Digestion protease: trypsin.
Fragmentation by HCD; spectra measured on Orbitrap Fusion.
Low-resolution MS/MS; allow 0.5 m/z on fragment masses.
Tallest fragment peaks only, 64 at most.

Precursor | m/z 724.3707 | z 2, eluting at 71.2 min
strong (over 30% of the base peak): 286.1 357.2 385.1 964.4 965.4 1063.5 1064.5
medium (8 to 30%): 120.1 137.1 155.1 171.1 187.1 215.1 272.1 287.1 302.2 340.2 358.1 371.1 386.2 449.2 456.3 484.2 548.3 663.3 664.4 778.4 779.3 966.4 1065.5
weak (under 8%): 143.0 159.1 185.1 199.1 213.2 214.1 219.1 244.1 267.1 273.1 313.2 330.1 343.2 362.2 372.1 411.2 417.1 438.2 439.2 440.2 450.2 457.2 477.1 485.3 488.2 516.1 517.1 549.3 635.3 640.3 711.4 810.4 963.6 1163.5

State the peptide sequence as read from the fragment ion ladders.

Precursor neutral mass is 1446.727 Da (m/z 724.3707, charge state 2+).

y ladder, read from the C-terminal end, beginning with water plus a proton (19.018):
y ion 155.1: +136.1 = a gap that this step does not resolve
y ion 302.2: +147.1 = F
y ion 449.2: +147.0 = F
y ion 548.3: +99.1 = V
y ion 663.3: +115.0 = D
y ion 778.4: +115.1 = D
y ion 964.4: +186.0 = W
y ion 1063.5: +99.1 = V
End of the y ladder to MH+: 384.2 = a gap that this step does not resolve

Here is the b series, read from the N-terminus and starting from a proton (1.007):
b2 171.1: +170.1 = tentatively A + V, or G + L/I, order unknown
b3 286.1: +115.0 = D
b4 385.1: +99.0 = V
b5 484.2: +99.1 = V

Reading, N- to C-terminus: {170.1}DVVWDDVFF{136.1} (unresolved stretches are given as masses).

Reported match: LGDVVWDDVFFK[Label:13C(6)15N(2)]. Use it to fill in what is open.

170.1: LG, 170.106 by calculation
136.1: K[Label:13C(6)15N(2)], 136.109 by calculation
The whole peptide comes to 1446.727 Da, against 1446.727 measured.

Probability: 99%
What each peak is: 286.1 -> b3; 964.4 -> y7; 357.2 -> a4; 1063.5 -> y8; 385.1 -> b4; 449.2 -> y3; 778.4 -> y6; 663.3 -> y5; 302.2 -> y2; 171.1 -> b2; 456.3 -> a5; 120.1 -> immonium F; 779.3 -> y6 13C; 386.2 -> b4 13C; 548.3 -> y4; 155.1 -> y1; 484.2 -> b5; 137.1 -> y1-18; 450.2 -> y3 13C; 159.1 -> immonium W; 143.0 -> a2